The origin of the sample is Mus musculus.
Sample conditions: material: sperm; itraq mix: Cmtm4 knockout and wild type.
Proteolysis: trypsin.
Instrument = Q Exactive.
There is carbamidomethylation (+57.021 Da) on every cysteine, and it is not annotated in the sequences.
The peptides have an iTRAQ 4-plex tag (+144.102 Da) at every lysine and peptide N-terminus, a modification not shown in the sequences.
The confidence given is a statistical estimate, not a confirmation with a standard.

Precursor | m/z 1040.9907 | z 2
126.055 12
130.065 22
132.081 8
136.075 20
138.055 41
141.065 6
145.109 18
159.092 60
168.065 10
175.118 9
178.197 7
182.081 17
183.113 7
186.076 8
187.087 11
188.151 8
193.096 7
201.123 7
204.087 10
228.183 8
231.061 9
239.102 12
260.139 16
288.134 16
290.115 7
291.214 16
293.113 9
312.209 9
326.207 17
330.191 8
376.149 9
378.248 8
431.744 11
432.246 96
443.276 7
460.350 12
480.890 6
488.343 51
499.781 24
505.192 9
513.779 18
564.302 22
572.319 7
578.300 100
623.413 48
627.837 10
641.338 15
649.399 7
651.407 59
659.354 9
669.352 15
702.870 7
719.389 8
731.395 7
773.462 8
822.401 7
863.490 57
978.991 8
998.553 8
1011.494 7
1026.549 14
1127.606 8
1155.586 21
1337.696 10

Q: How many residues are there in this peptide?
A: The peptide is 15 residues long.

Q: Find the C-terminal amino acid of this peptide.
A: Tyrosine, written Y.

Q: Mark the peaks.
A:
ion	m/z
immonium Y	136.08
tag ion	145.11
immonium W	159.09
y1+	182.08
VT-H2O internal	183.11
a1+	188.15
VT internal	201.12
DD internal	231.06
y2+	239.10
TW-CO internal	260.14
TW internal	288.13
YE internal	293.11
YPD internal	376.15
a2+	460.35
b2+	488.34
PDYE internal	505.19
b7++	578.30
a3+	623.41
b8++	627.84
b3+	651.41
b9-H2O++	669.35
b5+	863.49
a6+	998.55
b6+	1026.55
b7+	1155.59
b9-H2O+	1337.70

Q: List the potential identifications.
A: AKYPDYEVTWADDGY
ID confidence: 0.99

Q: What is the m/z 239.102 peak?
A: m/z 239.102 represents y2+, namely the last 2 residues (GY), charge 1+.

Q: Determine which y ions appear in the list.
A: y1 and y2.